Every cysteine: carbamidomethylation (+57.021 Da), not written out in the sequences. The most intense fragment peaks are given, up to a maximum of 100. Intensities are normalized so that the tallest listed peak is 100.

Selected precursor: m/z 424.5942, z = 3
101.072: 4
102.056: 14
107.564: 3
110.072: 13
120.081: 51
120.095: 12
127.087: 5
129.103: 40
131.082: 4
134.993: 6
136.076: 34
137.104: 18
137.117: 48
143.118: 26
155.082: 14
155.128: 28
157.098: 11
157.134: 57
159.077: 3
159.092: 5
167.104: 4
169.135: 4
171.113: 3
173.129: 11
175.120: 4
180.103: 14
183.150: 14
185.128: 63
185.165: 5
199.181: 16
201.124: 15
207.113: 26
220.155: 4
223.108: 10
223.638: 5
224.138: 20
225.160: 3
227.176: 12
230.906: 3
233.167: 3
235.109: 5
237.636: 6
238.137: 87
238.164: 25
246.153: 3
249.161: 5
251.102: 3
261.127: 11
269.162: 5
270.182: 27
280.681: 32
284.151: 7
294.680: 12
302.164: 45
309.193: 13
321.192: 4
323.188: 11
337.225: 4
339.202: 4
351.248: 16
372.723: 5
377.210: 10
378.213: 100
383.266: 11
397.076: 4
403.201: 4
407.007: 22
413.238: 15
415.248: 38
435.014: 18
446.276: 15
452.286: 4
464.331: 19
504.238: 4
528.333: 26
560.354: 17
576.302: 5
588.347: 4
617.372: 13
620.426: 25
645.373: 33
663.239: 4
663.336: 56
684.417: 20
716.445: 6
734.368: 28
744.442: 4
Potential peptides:
#1 GR(+10.01)PGPIGVLLM(+15.99)K(+8.01): confident, 99%
Modifications: a heavy SILAC label on R2, oxidation on M11 and a heavy SILAC label on K12; Chemical formula: C44[13C]12H100N10[15N]6O14S; Calculated mass: 1270.7550 Da; Bond coverage: 10 of 11; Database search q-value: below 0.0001; From protein: Tight junction protein 2 (TJP2, Q9UDY2); Position in protein: 301-312
Assignments:
mz,ion
137.117,y1-H2O
155.128,y1
207.113,b2-NH3
224.138,b2
238.137,b5++
238.164,y2-CH4SO
270.182,internal-IGV
284.151,y2-H2O
294.680,b6++
302.164,y2
321.192,b3
323.188,b7++
351.248,y3-CH4SO
372.723,b8++
378.213,b4
383.266,internal-IGVL
415.248,y3
464.331,y4-CH4SO
528.333,y4
560.354,a6
588.347,b6
620.426,y6-CH4SO
645.373,b7
684.417,y6
716.445,a8
744.442,b8

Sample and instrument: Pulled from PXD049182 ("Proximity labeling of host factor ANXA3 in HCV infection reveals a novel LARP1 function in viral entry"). enzyme=trypsin. MS instrument: Q Exactive | fragmentation: HCD.